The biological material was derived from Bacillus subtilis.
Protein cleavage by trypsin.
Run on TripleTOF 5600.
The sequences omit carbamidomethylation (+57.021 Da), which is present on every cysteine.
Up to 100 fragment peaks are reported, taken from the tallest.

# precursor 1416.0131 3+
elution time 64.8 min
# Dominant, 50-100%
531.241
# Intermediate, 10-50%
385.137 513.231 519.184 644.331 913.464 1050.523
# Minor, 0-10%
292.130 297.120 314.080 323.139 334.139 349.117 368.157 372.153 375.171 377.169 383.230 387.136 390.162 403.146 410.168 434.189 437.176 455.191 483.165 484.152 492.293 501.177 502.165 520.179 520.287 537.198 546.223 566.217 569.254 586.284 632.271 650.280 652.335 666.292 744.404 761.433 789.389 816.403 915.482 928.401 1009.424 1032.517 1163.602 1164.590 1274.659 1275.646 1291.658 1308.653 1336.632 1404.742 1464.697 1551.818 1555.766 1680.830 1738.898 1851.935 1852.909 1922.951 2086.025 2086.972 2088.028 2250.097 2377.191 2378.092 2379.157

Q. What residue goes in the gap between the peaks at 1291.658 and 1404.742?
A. gap=113.084; residue=leucine or isoleucine (L/I); residue mass=113.084

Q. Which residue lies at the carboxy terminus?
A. Lysine, K.

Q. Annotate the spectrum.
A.
377.169  y3
434.189  y4
531.241  y5
644.331  y6
816.403  y8
913.464  y9
1050.523  y10
1163.602  y11
1291.658  y12
1404.742  y13
1551.818  y14
1680.830  y15
1851.935  y17
1922.951  y18
2086.025  y19
2377.191  y22
390.162  b4
537.198  b5
650.280  b6
1009.424  b10
513.231  y5-H2O
1032.517  y10-H2O
1274.659  y12-NH3
372.153  b4-H2O
519.184  b5-H2O
520.179  b5-NH3
586.284  b6-CH4SO
632.271  b6-H2O
2378.092  b23-NH3
292.130  int(YQ)
334.139  int(GEF)
349.117  int(NSM[Oxidation])
375.171  int(M[Oxidation]IN)
383.230  int(PTAI)
385.137  int(PGDD)
455.191  int(GAYY)
492.293  int(IQIH)

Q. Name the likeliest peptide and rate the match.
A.
#1 STNSM[Oxidation]INTGSAASIVYQQGAYYANGEFIQIHPTAIPGDDK 0.99

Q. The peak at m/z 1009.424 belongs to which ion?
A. m/z 1009.424 is identified as b10, representing the first 10 residues (STNSMINTGS), charge 1+.

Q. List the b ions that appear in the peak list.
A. b4, b5, b6 and b10.

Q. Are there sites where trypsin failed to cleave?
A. None present.

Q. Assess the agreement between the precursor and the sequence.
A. Calc. m/z 1416.0060, error +5.0 ppm.